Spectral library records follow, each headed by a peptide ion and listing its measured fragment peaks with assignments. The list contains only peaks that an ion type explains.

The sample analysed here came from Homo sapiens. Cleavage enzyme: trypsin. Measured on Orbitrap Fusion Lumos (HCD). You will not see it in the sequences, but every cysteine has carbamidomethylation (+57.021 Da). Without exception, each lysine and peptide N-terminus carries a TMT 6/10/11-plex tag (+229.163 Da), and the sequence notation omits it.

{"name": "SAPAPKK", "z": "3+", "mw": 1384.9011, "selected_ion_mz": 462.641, "ms2": [[230.170, 100, "intact tag"], [289.207, 13, "a1"], [317.202, 39, "b1"], [360.244, 22, "a2"], [376.276, 30, "y1"], [388.240, 51, "b2"], [415.797, 55, "y3++"], [451.316, 14, "y4++"], [499.841, 92, "y5++"], [528.333, 11, "a4"], [535.359, 35, "y6++"], [556.329, 32, "b4"], [830.582, 20, "y3"], [901.620, 9, "y4"], [998.672, 8, "y5"]]}
Match probability: 99%

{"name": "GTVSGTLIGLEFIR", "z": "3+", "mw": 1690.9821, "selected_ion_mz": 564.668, "ms2": [[120.080, 14, "Imm-F"], [143.117, 6, "int. IG-CO"], [171.113, 5, "int. IG"], [175.119, 20, "y1"], [230.170, 28, "intact tag"], [271.177, 5, "y2-NH3"], [288.203, 6, "y2"], [300.156, 5, "int. GLE"], [388.240, 8, "b2"], [435.272, 14, "y3"], [487.308, 20, "b3"], [574.340, 13, "b4"], [631.362, 21, "b5"], [677.398, 12, "y5"], [704.417, 14, "a6"], [714.398, 38, "b6-H2O"], [732.409, 63, "b6"], [734.419, 100, "y6"], [817.498, 8, "a7"], [827.483, 9, "b7-H2O"], [845.492, 34, "b7"], [847.502, 36, "y7"]]}
Match probability: 99%

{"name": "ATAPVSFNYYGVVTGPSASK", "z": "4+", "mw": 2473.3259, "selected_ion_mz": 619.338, "ms2": [[120.080, 66, "Imm-F"], [136.075, 51, "Imm-Y"], [230.170, 82, "intact tag"], [359.719, 27, "y5++"], [376.276, 38, "y1"], [463.308, 75, "y2"], [473.293, 100, "b3"], [534.345, 39, "y3"], [621.377, 43, "y4"], [669.414, 62, "b5"], [718.429, 36, "y5"], [738.435, 38, "b6-H2O"], [756.445, 57, "b6"], [775.454, 31, "y6"], [876.500, 30, "y7"], [1017.560, 27, "b8"]]}
Match probability: 99%